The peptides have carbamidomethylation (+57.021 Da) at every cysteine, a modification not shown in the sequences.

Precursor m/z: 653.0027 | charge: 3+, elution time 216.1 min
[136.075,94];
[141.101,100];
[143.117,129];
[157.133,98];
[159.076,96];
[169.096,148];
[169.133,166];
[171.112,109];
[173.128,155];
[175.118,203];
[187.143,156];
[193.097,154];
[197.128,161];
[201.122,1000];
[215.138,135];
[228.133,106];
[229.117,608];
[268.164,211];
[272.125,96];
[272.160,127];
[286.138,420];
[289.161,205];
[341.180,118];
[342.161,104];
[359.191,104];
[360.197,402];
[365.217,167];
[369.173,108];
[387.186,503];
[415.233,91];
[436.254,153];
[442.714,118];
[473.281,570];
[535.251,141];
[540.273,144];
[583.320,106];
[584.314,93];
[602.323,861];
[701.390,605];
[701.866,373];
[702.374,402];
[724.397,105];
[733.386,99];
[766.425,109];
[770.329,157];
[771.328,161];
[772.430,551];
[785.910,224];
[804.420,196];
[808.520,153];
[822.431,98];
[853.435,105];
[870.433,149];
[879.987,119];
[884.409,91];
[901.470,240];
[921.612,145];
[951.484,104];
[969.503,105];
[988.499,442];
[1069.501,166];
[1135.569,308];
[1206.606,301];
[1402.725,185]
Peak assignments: 175.118 = y1 +R | 289.161 = y2 +N | 360.197 = y3 +A | 473.281 = y4 +L | 602.323 = y5 +E | 701.390 = y6 +V | 772.430 = y7 +A | 901.470 = y8 +E | 988.499 = y9 +S | 1135.569 = y10 +F | 1206.606 = y11 +A | 1402.725 = y13 +PV | 701.866 = y13(2+) | 785.910 = y15(2+) +PA | 229.117 = b2 +DL | 286.138 = b3 +G | 387.186 = b4 +T | 822.431 = b9 | 969.503 = b10 +F | 584.314 = y5-H2O | 369.173 = b4-H2O | 733.386 = b8-H2O | 804.420 = b9-H2O | 951.484 = b10-H2O | 201.122 = a2 | 359.191 = a4 | 141.101 = PA-CO internal | 143.117 = LG-CO internal | 159.076 = GT internal | 169.096 = PA internal | 169.133 = PV-CO internal | 171.112 = LG internal | 197.128 = PV internal | 268.164 = APV internal | 272.160 = LGT internal | 365.217 = PAPV internal | 415.233 = PVAF internal | 436.254 = PAPVA internal | 583.320 = PAPVAF internal
Call: DLGTPAPVAFSEAVELANR
Probability correct: 0.99
Other possibilities: nothing close
Molecular formula: C86H137N23O29 | Calculated mass: 1955.9953 Da | Precursor error: -4.6 ppm | Intensity explained: 75% | Bond coverage: 15 of 18 | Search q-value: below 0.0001 | Order not shown by the fragments: D1-L2, P5-A6, P7-V8

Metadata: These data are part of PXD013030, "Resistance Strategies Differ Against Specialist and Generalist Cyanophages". Experimental condition: organism: Synechococcus; treatment: cyanophage infection. Protease for the digest: trypsin. Precursors were fragmented using HCD; instrument: Q Exactive.